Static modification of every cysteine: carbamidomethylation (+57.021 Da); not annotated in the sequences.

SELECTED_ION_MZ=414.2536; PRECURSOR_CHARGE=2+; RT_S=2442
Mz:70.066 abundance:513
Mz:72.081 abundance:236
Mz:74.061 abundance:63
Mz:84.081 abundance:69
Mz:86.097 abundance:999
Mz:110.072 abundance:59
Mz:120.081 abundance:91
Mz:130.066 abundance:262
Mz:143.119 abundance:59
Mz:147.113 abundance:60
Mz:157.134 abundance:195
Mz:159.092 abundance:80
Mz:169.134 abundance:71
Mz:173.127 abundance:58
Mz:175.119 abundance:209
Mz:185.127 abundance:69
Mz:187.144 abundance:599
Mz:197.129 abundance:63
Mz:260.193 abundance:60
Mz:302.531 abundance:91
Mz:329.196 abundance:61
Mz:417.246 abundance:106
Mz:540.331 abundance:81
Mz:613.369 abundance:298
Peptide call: TIPVLER
Certainty: 40%
Also possible: TLPVLER (confidence 40%)
The I/L forms fit the peaks equally well.
Marked peaks for the leading candidate: 86.097 is imm. L/I, 187.144 is a2, 70.066 is imm. P, 613.369 is y5, 72.081 is imm. V, 175.119 is y1, 417.246 is y3, 197.129 is b2-H2O, 74.061 is a1

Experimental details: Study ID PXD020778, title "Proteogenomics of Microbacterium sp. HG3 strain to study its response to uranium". The sample derives from Microbacterium sp. The sample: strain: HG3. Protein digestion was performed with trypsin. The data come from Q Exactive HF.